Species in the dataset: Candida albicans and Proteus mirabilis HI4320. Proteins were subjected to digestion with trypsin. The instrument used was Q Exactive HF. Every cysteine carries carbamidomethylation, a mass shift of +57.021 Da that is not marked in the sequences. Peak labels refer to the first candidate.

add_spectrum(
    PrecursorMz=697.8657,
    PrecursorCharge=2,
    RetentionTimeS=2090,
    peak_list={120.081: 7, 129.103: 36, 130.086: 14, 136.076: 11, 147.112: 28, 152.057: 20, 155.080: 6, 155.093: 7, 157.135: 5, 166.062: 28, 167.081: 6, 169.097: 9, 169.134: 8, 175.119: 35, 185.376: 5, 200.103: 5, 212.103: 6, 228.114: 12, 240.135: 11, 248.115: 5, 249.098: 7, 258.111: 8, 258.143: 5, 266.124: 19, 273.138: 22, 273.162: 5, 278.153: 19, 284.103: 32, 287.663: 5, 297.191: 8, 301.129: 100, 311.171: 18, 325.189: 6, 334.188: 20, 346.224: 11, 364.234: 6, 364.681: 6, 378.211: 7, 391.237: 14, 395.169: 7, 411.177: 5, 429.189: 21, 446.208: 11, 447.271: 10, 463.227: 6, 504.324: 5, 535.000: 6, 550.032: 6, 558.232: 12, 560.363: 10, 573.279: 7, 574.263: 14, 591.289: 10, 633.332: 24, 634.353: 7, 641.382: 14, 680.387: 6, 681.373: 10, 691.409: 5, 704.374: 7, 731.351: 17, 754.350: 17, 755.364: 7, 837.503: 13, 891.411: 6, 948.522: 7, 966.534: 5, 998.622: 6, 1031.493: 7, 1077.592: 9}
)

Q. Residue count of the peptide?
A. The peptide is 11 residues long.

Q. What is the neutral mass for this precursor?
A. The expression (m/z − 1.00728) × 2 evaluates to 1393.717 Da.

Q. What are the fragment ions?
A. 129.103 = y1-H2O, 130.086 = y1-NH3, 136.076 = Y immonium, 147.112 = y1, 273.138 = a2, 278.153 = y2, 301.129 = b2, 334.188 = int PVH, 364.234 = int HIL, 391.237 = y3, 395.169 = int HQE, 411.177 = b3-H2O, 429.189 = b3, 446.208 = b7(2+), 447.271 = int PVHI, 463.227 = int EPVH, 504.324 = y4, 558.232 = b4, 641.382 = y5, 754.350 = b6, 837.503 = y7, 891.411 = b7, 948.522 = y8-H2O, 966.534 = y8

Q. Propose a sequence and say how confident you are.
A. YHQEPVHILMK
Probability: 0.99
Close rivals: none found